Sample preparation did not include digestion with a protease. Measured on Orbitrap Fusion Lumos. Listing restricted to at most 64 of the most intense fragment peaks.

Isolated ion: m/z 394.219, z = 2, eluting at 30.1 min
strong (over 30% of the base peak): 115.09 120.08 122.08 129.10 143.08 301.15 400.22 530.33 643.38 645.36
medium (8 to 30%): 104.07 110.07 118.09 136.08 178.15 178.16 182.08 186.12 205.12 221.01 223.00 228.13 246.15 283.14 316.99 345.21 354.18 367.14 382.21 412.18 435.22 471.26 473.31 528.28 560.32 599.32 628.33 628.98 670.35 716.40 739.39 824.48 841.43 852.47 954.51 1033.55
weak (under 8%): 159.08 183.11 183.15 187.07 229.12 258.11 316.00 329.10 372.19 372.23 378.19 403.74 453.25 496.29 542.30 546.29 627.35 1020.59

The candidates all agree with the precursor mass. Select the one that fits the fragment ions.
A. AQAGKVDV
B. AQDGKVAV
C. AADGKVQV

C (AADGKVQV).

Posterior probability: 99%
Assigned peaks: 115.09 = a2 | 118.09 = y1 | 143.08 = b2 | 228.13 = y2-H2O | 229.12 = y2-NH3 | 246.15 = y2 | 258.11 = b3 | 301.15 = int DGK | 345.21 = y3 | 372.19 = int ADGK | 400.22 = int DGKV | 473.31 = y4 | 530.33 = y5 | 542.30 = b6 | 627.35 = y6-H2O | 628.33 = y6-NH3 | 645.36 = y6 | 670.35 = b7 | 716.40 = y7